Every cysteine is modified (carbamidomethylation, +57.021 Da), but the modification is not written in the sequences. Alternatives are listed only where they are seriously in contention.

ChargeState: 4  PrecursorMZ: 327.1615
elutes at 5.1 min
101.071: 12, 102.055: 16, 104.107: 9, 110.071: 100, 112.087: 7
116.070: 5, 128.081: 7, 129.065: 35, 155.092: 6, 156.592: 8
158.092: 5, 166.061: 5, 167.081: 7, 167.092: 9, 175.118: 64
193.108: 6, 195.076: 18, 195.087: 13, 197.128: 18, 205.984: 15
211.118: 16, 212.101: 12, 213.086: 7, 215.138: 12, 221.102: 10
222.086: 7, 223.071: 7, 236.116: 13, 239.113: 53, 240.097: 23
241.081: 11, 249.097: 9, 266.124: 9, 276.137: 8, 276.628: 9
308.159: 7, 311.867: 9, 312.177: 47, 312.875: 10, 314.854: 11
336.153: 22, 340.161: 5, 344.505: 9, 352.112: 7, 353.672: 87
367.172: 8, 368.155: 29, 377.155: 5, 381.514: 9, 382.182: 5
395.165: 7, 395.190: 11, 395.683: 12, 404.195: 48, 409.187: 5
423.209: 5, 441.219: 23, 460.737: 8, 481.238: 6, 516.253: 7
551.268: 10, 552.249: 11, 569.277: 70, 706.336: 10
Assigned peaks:
m/z 175.118: y1
m/z 312.177: y2
m/z 156.592: y2^2+
m/z 441.219: y3
m/z 569.277: y4
m/z 706.336: y5
m/z 353.672: y5^2+
m/z 236.116: y5^3+
m/z 404.195: y6^2+
m/z 460.737: y7^2+
m/z 158.092: y1-17
m/z 423.209: y3-18
m/z 551.268: y4-18
m/z 552.249: y4-17
m/z 276.137: y4-18^2+
m/z 276.628: y4-17^2+
m/z 395.190: y6-18^2+
m/z 395.683: y6-17^2+
m/z 516.253: y8-18^2+
m/z 239.113: b2-18
m/z 240.097: b2-17
m/z 368.155: b3-18
m/z 481.238: b4-18
m/z 101.071: a1
m/z 197.128: int. LT-18
m/z 215.138: int. LT
m/z 266.124: int. HQ
m/z 367.172: int. THQ
m/z 377.155: int. HQE-18
m/z 395.165: int. HQE
m/z 102.055: Imm-E
m/z 110.071: Imm-H
m/z 112.087: Imm-R-17
Top candidate: QQELTHQEHR - high
Calculated mass: 1304.6222 Da
Error: -4.0 ppm
Explained intensity: 71%
Cleavages seen: 7 of 9
Neutral mass: 1304.617 Da
Order not shown by the fragments: Q1-E3

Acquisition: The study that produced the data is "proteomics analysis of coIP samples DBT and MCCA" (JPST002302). The sample material stems from Mus musculus. Sample conditions: genotype: wild type; treatment: anti-MCCA antibody pull-down. The enzyme used for digestion was trypsin. The spectra come from Q Exactive, and fragmentation was by HCD.